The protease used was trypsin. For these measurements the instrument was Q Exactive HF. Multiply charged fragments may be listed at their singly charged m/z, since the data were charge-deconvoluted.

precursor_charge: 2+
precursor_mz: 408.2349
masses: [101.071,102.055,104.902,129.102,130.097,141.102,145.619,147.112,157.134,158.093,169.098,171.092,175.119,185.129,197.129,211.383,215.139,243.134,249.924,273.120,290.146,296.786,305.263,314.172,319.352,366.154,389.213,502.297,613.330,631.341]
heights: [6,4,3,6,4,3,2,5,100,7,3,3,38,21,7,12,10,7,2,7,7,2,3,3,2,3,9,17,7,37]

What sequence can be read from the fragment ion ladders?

From precursor m/z 408.2349 and charge 2+, the neutral mass comes to 814.455 Da.

y fragments, read from the C-terminus, starting with one water and one proton (19.018):
y1 175.119: +156.101 = R
y2 290.146: +115.027 = D
y3 389.213: +99.067 = V
y4 502.297: +113.084 = L/I
y5 631.341: +129.044 = E
From the final y ion to the full peptide (MH+): 184.12 = a gap that fits A + L/I (order open)

b-ion ladder, read starting at the N-terminus, from a single proton (1.007):
b2 185.129: +184.122 = a gap that fits A + L/I (order open)
b3 314.172: +129.043 = E

The steps fix (184.122 Da)ELVDR, where a mass stands for residues that they leave open. Read L as L or I.

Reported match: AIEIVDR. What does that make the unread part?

AI accounts for the 184.122 gap (calc. 184.121).
Its calculated mass is 814.455 Da, and the precursor gives 814.455.

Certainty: secure, 99%
Ion assignments: imm E at 102.055, a2 at 157.134, y1-NH3 at 158.093, y1 at 175.119, b2 at 185.129, internal IE-CO at 215.139, internal IE at 243.134, y2-NH3 at 273.120, y2 at 290.146, b3 at 314.172, y3 at 389.213, y4 at 502.297, y5-H2O at 613.330, y5 at 631.341